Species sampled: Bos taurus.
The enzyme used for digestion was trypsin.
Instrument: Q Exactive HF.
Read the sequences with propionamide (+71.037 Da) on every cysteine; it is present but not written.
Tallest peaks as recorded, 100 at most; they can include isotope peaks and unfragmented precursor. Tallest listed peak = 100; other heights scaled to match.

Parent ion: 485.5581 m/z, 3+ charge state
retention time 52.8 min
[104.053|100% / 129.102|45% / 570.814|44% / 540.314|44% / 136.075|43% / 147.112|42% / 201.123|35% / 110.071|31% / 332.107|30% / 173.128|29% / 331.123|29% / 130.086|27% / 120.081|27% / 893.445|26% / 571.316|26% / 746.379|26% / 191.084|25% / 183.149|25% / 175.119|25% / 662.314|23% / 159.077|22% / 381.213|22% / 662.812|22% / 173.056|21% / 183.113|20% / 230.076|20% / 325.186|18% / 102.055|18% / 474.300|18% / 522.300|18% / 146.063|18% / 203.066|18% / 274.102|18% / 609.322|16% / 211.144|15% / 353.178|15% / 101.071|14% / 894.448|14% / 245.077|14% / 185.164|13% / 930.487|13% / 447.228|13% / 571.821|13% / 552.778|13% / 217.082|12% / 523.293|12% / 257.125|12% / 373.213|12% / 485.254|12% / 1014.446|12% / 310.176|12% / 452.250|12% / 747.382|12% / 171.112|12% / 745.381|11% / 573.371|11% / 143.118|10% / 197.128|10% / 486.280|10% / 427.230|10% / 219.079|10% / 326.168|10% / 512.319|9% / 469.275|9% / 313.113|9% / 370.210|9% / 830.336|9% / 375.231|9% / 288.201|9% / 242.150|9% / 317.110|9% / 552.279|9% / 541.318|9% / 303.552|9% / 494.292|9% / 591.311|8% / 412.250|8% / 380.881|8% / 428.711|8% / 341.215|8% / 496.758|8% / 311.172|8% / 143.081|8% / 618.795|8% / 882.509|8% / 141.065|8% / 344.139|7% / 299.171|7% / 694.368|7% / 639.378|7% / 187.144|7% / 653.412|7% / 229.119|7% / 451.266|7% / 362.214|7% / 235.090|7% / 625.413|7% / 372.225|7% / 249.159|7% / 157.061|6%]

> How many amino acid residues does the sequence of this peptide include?
Residue count: 12.

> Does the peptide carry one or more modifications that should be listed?
No, none.

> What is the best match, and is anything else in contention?
MSDEVFHDIAYK
Match confidence: firm, 99%
Also possible: none

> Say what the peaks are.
[(102.055, "immonium E"), (104.053, "immonium M"), (110.071, "immonium H"), (120.081, "immonium F"), (129.102, "y1-H2O"), (130.086, "y1-NH3"), (136.075, "immonium Y"), (147.112, "y1"), (191.084, "a2"), (219.079, "b2"), (310.176, "y2"), (332.107, "int SDE"), (381.213, "y3"), (447.228, "y7^2"), (494.292, "y4"), (496.758, "y8^2"), (552.279, "y9-H2O^2"), (591.311, "y5-H2O"), (609.322, "y5"), (618.795, "y10^2"), (662.314, "y11^2"), (662.812, "y11^2 iso1"), (746.379, "y6"), (747.382, "y6 iso1"), (893.445, "y7"), (894.448, "y7 iso1")]

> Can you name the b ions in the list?
b2.

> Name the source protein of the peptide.
Electrogenic sodium bicarbonate cotransporter 1 (SLC4A4, Q9GL77), residues 348 to 359.

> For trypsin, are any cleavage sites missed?
It has none.